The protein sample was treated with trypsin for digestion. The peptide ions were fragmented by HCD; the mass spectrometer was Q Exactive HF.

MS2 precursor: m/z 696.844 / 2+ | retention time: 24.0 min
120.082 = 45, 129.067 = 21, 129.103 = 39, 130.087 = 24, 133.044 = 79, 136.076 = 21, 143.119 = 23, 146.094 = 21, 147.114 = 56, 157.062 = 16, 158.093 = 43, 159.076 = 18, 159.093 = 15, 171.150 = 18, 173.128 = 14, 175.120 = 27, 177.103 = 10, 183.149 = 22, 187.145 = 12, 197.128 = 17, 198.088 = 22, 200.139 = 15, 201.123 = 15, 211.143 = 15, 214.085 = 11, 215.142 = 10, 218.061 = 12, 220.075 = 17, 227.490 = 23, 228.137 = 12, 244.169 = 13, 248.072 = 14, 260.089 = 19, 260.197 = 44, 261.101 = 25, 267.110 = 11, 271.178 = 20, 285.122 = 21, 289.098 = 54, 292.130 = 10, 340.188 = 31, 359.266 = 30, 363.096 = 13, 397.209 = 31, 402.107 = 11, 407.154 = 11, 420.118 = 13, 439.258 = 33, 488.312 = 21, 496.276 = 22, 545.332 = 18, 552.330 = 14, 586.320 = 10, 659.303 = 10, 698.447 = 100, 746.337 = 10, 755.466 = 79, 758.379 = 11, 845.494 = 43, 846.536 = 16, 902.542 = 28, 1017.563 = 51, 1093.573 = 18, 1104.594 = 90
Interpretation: AGC[+57.0215]SDFPIE[+57.0215]VLK (leaning, 70%)
Measured neutral mass: 1391.673 Da
Annotated peaks:
1104.594	y9
133.044	imm(C(cam))
755.466	y6
147.114	y1
289.098	b3
1017.563	y8
120.082	imm(F)
260.197	y2
129.103	y1-H2O
397.209	int PIE[+57.0215]
359.266	y3
902.542	y7
261.101	a3
130.087	y1-NH3
496.276	int PIE[+57.0215]V
129.067	b2
545.332	y4
363.096	int C[+57.0215]SD
420.118	int GC[+57.0215]SD